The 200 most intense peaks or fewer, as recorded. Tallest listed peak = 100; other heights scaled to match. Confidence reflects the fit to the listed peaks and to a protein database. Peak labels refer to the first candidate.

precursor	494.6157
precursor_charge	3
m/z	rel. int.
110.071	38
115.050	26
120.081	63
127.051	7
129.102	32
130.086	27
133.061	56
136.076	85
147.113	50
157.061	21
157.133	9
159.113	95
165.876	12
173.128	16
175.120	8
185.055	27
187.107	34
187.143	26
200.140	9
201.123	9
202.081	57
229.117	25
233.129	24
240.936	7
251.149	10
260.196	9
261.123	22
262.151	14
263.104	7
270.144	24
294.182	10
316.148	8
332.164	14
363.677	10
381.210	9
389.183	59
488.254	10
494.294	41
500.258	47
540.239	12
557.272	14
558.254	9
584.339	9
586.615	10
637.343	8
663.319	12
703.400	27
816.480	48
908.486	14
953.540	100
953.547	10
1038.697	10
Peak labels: [(147.113, "y1 +K"), (260.196, "y2 +L"), (187.143, "y3^2+ +L"), (703.400, "y7"), (816.480, "y8 +L"), (953.540, "y9 +H"), (584.339, "y11^2+ +TI"), (202.081, "b2 +SN"), (129.102, "y1-18"), (130.086, "y1-17"), (185.055, "b2-17"), (316.148, "LDS internal"), (110.071, "imm. H")]
Best match: SNITIHLDSGALLK (prob. 99%)
Mods: none | Molecular formula: C65H112N18O21 | Theoretical neutral mass: 1480.8249 Da | Mass error: +0.2 ppm | Measured neutral mass: 1480.825 Da | Order taken from the database: S1-N2, T4-I5, D8-A11

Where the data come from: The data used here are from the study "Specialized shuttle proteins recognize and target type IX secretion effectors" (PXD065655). Species of origin: Flavobacterium johnsoniae. Conditions of this sample: strain: CJ1827 (streptomycin-resistant derivative of ATCC 17061); material: cell lysate; medium: Casitone Yeast Extract (CYE); extract: anti-GFP co-immunoprecipitation after DSSO cross-linking. The protease here was trypsin. Which instrument? Q Exactive Plus. Peaks come from MaxQuant's processed lists, in which most multiply charged fragments are given as 1+.